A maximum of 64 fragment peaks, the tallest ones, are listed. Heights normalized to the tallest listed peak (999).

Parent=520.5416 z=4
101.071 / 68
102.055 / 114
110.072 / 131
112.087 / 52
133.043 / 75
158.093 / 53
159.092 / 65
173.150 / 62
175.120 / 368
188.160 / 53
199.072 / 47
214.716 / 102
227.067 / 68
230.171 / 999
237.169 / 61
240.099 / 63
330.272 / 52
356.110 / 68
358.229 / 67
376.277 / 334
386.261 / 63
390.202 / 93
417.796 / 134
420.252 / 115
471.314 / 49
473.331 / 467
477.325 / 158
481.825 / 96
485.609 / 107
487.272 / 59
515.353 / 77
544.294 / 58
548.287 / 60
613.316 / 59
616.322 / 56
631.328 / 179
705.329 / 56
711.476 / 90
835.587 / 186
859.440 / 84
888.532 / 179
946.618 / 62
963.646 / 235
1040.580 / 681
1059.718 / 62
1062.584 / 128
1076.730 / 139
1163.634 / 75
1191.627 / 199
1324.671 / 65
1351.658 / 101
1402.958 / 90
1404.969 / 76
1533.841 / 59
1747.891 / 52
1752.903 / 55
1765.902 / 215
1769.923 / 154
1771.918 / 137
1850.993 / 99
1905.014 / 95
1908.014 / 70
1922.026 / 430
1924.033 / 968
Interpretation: (tmt)-C(cam)WEK(tmt)EC(cam)PVK(tmt)R (high)
PTMs: a TMT 6/10/11-plex tag on the N-terminus, carbamidomethylation on C1, a TMT 6/10/11-plex tag on K4, carbamidomethylation on C6 and a TMT 6/10/11-plex tag on K9; Molecular formula: C83[13C]12H154N21[15N]3O23S2; Theoretical neutral mass: 2078.1374 Da; Share of listed intensity explained: 29%; Bonds covered: 6 of 9; Protein's organism: Homo sapiens; Precursor neutral mass: 2078.137 Da; Order not fixed by the main ion series: W2-E3, P7-K9
Peak annotations: 102.06 is Imm-E, 112.09 is Imm-R-NH3, 133.04 is Imm-C(cam), 158.09 is y1-NH3, 159.09 is Imm-W, 175.12 is y1, 230.17 is tag ion, 390.20 is b1, 515.35 is y2-NH3, 548.29 is a2, 705.33 is b3, 711.48 is y4-NH3, 888.53 is y5, 1062.58 is b4, 1163.63 is a5, 1191.63 is b5, 1351.66 is b6

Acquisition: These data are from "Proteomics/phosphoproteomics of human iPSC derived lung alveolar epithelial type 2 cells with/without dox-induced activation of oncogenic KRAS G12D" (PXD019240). Sample species: Homo sapiens. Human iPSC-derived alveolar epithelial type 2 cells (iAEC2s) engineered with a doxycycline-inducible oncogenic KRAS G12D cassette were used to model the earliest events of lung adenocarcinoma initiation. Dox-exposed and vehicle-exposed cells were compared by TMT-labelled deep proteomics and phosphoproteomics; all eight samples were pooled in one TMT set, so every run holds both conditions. Sample details: strain: iPSC line with NKX2-1 GFP and SFTPC tdTomato reporters; material: iPSC-derived alveolar epithelial type 2 cells; genotype: doxycycline-inducible KRAS G12D in AAVS1; extract: whole proteome; tmt mix: doxycycline vs vehicle. Proteins were cut into peptides with trypsin. The data come from Q Exactive HF-X. Fragment peaks have been charge-reduced to 1+ wherever their charge could be determined.